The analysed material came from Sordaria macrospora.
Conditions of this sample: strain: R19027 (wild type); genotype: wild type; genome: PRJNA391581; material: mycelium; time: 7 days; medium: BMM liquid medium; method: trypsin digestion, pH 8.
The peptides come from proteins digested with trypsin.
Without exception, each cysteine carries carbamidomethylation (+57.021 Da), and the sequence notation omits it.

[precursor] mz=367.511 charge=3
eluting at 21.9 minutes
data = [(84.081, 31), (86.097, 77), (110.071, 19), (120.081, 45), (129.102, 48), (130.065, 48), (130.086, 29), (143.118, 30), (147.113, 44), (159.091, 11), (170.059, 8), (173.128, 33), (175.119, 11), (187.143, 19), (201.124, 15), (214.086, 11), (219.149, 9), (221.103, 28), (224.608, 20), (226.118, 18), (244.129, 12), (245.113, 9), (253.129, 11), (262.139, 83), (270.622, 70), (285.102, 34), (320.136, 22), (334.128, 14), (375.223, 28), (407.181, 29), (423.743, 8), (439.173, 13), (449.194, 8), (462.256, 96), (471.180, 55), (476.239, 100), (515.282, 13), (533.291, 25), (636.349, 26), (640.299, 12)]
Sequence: M(ox)HWPASLDK [95%]
Mods: oxidation on M1; Molecular formula: C49H73N13O14S; Calculated mass: 1099.5121 Da; Intensity explained: 61%; Cleavages seen: 7 of 8; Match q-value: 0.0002; Protein: NADP-dependent oxidoreductase domain-containing protein (SMACR_01090, A0A8S8ZGU4); Taxon: Sordaria macrospora; Termini: one end was not made by the enzyme
Annotated peaks:
147.113	y1
262.139	y2
375.223	y3
462.256	y4
533.291	y5
285.102	b2
471.180	b3
320.136	b5^2
129.102	y1-H2O
130.086	y1-NH3
244.129	y2-H2O
245.113	y2-NH3
515.282	y5-H2O
221.103	b2-CH4SO
407.181	b3-CH4SO
173.128	int(SL-CO)
201.124	int(SL)
84.081	Imm-K-NH3
86.097	Imm-L/I
110.071	Imm-H
159.091	Imm-W